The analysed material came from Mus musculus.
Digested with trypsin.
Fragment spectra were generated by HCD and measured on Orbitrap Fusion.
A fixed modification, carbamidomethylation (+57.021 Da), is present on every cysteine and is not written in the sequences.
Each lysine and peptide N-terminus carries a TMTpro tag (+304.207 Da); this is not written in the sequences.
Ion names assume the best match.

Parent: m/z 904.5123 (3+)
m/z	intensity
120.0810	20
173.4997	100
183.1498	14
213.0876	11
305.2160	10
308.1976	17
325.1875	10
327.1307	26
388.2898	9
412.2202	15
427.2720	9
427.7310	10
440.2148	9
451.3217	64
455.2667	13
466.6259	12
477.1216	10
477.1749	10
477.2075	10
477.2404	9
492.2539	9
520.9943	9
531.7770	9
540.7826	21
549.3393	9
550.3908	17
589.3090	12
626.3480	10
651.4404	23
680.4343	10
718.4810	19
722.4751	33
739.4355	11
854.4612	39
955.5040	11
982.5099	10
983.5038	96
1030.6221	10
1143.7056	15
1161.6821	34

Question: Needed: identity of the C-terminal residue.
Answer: Lysine, i.e. K.

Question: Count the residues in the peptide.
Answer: Length: 19 residues.

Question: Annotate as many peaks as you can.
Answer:
- y1, 451.3217
- y2, 550.3908
- y3, 651.4404
- y4, 722.4751
- y8, 1161.6821
- b3, 626.3480
- b4, 739.4355
- b5, 854.4612
- b6, 983.5038
- a6, 955.5040
- int(PD), 213.0876
- int(PPL), 308.1976
- int(PDN), 327.1307
- int(IPDN), 440.2148
- int(PPLF), 455.2667
- imm(F), 120.0810
- whole tag, 305.2160

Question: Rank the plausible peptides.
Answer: {"SFSLDEPPLFIPDNIATVK": "very strong, 99%"}

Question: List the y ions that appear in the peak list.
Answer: y1, y2, y3, y4 and y8.

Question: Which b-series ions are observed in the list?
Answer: b3, b4, b5 and b6.